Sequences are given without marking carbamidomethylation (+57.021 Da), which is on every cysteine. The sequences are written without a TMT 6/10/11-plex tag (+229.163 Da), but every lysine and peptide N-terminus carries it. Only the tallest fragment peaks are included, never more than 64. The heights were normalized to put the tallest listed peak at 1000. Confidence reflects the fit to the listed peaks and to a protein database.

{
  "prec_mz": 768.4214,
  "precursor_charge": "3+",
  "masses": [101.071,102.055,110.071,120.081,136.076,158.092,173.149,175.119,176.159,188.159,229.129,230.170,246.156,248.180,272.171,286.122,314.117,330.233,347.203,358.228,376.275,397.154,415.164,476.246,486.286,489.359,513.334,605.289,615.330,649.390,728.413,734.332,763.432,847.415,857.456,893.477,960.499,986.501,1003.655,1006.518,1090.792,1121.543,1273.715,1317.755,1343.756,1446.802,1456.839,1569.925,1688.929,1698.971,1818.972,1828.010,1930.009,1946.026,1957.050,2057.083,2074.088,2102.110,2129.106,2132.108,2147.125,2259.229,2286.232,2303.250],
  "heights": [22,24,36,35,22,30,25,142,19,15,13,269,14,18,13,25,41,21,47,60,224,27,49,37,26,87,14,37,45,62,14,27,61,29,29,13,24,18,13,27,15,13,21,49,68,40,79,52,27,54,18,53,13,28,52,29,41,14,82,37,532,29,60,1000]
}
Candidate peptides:
* QQEIEEKLIEEETAR	very high, 99%
Chemical formula: C93[13C]8H169N23[15N]2O35 | Theoretical neutral mass: 2302.2422 Da | Error: +0.1 ppm | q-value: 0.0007 | Protein's organism: Homo sapiens | Measured neutral mass: 2302.242 Da
Ions assigned: y1 at 175.119, y2 at 246.156, y3 at 347.203, y4 at 476.246, y5 at 605.289, y6 at 734.332, y7 at 847.415, y8 at 960.499, y9 at 1317.755, y10 at 1446.802, y12 at 1688.929, y14 at 1946.026, b1 at 358.228, b2 at 486.286, b3 at 615.330, b4 at 728.413, b5 at 857.456, b6 at 986.501, b7 at 1343.756, b8 at 1456.839, b9 at 1569.925, b10 at 1698.971, b11 at 1828.010, b12 at 1957.050, y1-NH3 at 158.092, y2-NH3 at 229.129, a1 at 330.233, precursor at 2303.250, imm(Q) at 101.071, imm(E) at 102.055, tag ion at 230.170

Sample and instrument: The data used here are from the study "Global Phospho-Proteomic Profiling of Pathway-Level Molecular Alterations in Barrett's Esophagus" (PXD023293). The biological material was derived from Homo sapiens. Digestion enzyme: trypsin. Data were collected on Q Exactive HF-X. Fragment peaks have been charge-reduced to 1+ wherever their charge could be determined.